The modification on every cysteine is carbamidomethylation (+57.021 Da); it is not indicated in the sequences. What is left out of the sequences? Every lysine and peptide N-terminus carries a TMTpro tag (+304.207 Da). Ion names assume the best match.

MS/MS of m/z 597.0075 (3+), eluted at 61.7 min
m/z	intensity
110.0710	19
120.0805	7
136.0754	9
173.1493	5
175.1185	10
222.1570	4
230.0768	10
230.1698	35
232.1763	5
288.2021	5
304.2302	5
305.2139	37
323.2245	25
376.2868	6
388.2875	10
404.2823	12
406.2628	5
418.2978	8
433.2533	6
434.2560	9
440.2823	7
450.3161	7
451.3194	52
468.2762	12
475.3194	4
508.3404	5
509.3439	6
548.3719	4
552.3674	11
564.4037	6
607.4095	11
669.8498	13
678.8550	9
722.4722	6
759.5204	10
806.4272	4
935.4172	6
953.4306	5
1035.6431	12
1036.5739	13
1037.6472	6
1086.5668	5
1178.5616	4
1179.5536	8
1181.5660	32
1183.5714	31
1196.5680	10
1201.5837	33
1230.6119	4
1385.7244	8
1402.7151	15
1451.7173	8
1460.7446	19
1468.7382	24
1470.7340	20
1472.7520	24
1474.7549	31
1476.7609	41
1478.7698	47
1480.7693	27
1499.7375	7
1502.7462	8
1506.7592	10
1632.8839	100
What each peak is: -
Ranking: no peptide assigned
Neutral mass: 1788.001 Da

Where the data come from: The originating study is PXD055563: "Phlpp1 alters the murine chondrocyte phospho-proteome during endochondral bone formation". Source species: Mus musculus. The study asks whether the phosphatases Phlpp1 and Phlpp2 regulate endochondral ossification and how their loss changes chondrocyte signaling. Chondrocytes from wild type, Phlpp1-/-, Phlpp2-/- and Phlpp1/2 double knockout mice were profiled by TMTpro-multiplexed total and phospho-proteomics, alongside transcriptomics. Sample details: material: chondrocytes; extract: total protein (unenriched); fraction: 05. For digestion, trypsin was used. MS instrument: Orbitrap Fusion Lumos.